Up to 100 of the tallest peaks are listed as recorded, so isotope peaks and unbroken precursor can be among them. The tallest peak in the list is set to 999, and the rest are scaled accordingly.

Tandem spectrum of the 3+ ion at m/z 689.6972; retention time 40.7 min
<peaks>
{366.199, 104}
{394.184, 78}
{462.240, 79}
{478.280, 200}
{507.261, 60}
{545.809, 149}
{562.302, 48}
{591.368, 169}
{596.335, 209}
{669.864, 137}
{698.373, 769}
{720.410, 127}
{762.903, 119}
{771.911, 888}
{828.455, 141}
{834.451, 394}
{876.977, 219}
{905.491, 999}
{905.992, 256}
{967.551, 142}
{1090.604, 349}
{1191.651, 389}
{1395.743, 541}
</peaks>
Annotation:
| m/z | ion |
|---|---|
| 478.280 | y4+ |
| 591.368 | y5+ |
| 720.410 | y6+ |
| 834.451 | y7+ |
| 905.491 | y8+ |
| 1090.604 | y9+ |
| 545.809 | y9++ |
| 1191.651 | y10+ |
| 596.335 | y10++ |
| 669.864 | y11++ |
| 1395.743 | y12+ |
| 698.373 | y12++ |
| 771.911 | y13++ |
| 828.455 | y14++ |
| 876.977 | y15++ |
| 762.903 | y13-H2O++ |
| 507.261 | b5-H2O+ |
| 562.302 | internal-PLFGF |
Call: EQGPLFGFTK(cam)ANELFVGR (prob. 75%)

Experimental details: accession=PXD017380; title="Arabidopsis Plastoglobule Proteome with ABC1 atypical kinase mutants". This one is from Arabidopsis thaliana. Sample details: strain: Col-0; time: 2.5 weeks growth; medium: soil, 16 hour photoperiod. Digestion: trypsin. The instrument used was Q Exactive.